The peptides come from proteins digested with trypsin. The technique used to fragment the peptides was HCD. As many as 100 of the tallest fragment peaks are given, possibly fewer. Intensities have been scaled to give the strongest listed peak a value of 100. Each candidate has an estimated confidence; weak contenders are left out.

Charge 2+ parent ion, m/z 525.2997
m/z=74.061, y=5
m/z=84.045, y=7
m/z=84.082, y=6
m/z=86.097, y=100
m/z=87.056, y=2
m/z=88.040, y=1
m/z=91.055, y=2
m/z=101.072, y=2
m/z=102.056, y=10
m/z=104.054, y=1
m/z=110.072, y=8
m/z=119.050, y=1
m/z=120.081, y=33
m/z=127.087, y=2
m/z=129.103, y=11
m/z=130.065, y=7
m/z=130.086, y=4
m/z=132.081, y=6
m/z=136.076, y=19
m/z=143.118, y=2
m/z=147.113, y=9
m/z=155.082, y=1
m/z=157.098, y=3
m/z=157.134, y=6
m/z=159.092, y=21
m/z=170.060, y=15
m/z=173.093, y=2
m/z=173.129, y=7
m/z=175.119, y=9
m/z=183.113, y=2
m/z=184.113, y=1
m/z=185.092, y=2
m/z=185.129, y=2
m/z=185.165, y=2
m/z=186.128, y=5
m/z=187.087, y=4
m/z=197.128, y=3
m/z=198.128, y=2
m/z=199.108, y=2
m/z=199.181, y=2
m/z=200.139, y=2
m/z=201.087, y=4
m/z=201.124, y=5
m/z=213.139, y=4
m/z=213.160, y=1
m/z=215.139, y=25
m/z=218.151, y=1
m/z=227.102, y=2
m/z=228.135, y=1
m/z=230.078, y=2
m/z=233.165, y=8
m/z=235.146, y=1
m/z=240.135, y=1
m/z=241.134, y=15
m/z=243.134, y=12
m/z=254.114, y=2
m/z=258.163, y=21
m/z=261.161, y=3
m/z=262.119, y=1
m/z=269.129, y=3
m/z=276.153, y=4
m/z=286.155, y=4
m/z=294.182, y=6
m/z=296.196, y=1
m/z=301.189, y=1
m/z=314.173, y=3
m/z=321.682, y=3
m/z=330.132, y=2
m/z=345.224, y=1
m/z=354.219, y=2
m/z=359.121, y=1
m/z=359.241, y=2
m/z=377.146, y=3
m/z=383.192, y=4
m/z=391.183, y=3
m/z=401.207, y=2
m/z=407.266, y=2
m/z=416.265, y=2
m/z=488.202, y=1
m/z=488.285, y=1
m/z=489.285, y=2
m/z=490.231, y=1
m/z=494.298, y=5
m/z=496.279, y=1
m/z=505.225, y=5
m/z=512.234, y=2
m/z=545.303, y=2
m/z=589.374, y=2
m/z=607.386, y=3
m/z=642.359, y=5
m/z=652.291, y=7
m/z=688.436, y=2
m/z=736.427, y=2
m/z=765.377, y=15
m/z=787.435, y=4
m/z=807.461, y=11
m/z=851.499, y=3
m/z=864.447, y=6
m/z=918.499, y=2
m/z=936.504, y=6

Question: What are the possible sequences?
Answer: {"IEAEISLFK": "very high, 99%"}

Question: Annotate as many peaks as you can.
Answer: 84.045 imm(E-H2O); 84.082 imm(K-NH3); 86.097 imm(L/I); 102.056 imm(E); 120.081 imm(F); 129.103 y1-H2O; 130.086 y1-NH3; 147.113 y1; 215.139 a2; 243.134 b2; 294.182 y2; 314.173 b3; 330.132 int EAE; 401.207 int AEIS; 407.266 y3; 494.298 y4; 589.374 y5-H2O; 607.386 y5; 736.427 y6; 807.461 y7; 918.499 y8-H2O; 936.504 y8
Probably co-isolated: WVLFNDEK, charge 2, m/z 525.77; its peaks: 276.153 y2; 286.155 b2; 391.183 y3; 505.225 y4; 652.291 y5; 765.377 y6; 864.447 y7